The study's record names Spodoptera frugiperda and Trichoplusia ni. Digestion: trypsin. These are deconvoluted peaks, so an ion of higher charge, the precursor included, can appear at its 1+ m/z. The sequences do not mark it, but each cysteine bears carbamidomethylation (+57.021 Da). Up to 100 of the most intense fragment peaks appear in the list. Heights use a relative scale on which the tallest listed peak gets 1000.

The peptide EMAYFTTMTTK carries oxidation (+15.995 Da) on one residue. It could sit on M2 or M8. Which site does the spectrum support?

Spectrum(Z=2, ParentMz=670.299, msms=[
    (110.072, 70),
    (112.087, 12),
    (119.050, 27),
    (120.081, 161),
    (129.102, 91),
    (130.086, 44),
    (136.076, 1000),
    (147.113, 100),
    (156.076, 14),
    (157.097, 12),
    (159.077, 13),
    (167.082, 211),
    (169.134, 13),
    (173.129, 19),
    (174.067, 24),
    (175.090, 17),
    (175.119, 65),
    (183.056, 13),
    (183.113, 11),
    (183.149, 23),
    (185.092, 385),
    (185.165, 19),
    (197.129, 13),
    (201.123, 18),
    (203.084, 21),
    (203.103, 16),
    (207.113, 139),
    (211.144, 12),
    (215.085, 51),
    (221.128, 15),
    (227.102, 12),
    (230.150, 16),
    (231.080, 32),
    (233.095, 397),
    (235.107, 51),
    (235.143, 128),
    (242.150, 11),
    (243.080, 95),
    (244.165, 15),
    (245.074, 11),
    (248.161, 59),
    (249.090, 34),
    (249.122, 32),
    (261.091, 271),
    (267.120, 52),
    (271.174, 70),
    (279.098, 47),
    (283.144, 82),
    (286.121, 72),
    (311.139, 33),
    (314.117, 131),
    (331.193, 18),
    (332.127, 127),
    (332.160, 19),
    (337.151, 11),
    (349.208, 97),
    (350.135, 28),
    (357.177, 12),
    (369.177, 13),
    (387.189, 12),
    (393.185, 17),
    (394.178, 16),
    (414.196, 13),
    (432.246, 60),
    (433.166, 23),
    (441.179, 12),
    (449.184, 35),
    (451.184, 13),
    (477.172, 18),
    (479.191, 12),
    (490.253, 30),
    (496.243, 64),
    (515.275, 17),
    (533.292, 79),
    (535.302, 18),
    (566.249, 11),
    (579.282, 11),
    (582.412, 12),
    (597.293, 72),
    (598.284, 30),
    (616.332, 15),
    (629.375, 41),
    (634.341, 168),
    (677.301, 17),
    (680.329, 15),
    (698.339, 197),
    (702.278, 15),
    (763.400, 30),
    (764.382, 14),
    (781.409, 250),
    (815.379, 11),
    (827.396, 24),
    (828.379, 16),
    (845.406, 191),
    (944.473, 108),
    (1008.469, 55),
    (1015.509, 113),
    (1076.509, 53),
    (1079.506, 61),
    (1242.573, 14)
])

The site that agrees with b2 at 261.091, y6 at 698.339 and y7 at 845.406 is M8 and not M2. The site is M8: EMAYFTTM[+15.9949]TTK.

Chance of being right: 99%
Peak identities: immonium F = 120.08; y1-H2O = 129.10; y1-NH3 = 130.09; immonium Y = 136.08; y1 = 147.11; internal MA-CO = 175.09; internal TT-H2O = 185.09; internal MA = 203.08; internal TT = 203.10; internal AY-CO = 207.11; internal FT-CO = 221.13; y2-H2O = 230.15; internal TM[+15.9949]-H2O = 231.08; a2 = 233.10; internal AY = 235.11; b2-H2O = 243.08; y2 = 248.16; internal TM[+15.9949] = 249.09; internal FT = 249.12; b2 = 261.09; internal YF-CO = 283.14; internal YF = 311.14; b3-H2O = 314.12; y3-H2O = 331.19; b3 = 332.13; y3 = 349.21; internal TTM[+15.9949] = 350.14; y4-CH4SO = 432.25; internal TTM[+15.9949]T = 451.18; y4 = 496.24; y5-CH4SO = 533.29; y5-H2O = 579.28; y5 = 597.29; y6-CH4SO = 634.34; y6-H2O = 680.33; y6 = 698.34; y7-CH4SO = 781.41; y7-H2O = 827.40; y7-NH3 = 828.38; y7 = 845.41; y8-CH4SO = 944.47; y8 = 1008.47; y9-CH4SO = 1015.51; y9 = 1079.51